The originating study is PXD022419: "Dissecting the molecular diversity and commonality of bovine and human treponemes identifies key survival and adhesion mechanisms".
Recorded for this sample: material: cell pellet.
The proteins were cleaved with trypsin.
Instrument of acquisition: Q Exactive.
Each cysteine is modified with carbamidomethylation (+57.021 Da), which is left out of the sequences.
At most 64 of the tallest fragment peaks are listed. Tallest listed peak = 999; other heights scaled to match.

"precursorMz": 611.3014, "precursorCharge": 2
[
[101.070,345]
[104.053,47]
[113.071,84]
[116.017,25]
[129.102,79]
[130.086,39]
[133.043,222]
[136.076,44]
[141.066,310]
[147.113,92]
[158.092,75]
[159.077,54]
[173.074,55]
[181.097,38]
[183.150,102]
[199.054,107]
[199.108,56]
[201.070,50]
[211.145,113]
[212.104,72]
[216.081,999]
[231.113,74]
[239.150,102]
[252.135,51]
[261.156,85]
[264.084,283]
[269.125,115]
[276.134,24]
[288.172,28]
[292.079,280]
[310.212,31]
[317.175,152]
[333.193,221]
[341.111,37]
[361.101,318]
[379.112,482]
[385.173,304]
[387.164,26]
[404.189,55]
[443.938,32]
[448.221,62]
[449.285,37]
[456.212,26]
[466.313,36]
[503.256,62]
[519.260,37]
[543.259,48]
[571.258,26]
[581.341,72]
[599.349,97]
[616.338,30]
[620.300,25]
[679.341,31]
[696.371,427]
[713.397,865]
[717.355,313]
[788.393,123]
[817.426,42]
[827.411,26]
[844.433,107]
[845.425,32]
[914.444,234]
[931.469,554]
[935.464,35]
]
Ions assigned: Imm-Q = 101.070, y1-H2O = 129.102, y1-NH3 = 130.086, b2-H2O = 141.066, y1 = 147.113, b2 = 159.077, b3-H2O = 269.125, y2 = 333.193, y3 = 448.221, y4 = 519.260, y5 = 620.300, y6 = 717.355, y7 = 788.393, y8 = 935.464
Plausible peptides: {"GTQFAPTADWK": "99%"}
Formula: C56H80N14O17
Share of listed intensity explained: 20%
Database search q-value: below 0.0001
Precursor neutral mass: 1220.588 Da
Residues whose order the peaks leave open: G1-T2
Looks chimeric with: CMSMPLVRDN, charge 2, m/z 611.77; its peaks: b2 = 292.079, b3 = 379.112, y3 = 404.189, y4 = 503.256, y6 = 713.397, y7 = 844.433, y8 = 931.469